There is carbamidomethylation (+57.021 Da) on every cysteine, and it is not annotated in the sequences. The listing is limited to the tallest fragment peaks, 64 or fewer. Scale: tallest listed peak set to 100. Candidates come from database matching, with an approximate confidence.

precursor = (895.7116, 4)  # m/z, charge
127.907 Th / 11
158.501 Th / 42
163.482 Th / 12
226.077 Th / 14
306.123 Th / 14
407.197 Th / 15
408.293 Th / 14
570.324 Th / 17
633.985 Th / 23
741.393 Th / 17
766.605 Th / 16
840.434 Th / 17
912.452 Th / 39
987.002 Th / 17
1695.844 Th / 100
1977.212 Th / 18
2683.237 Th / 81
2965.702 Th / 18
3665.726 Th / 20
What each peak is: y16 1695.844; y18(2+) +GA 912.452; b10(2+) 570.324; b13(2+) +IND 741.393
Best hit: LAKEREELAVINDQFGAPTGAELLADCTAHAIR
Match confidence: uncertain, 60%
Observed mass: 3578.817 Da

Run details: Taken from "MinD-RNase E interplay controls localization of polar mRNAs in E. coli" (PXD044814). The analysed material came from Escherichia coli. The proteins had been digested by trypsin. What were the spectra measured on? Q Exactive Plus. These are deconvoluted peaks, so an ion of higher charge, the precursor included, can appear at its 1+ m/z.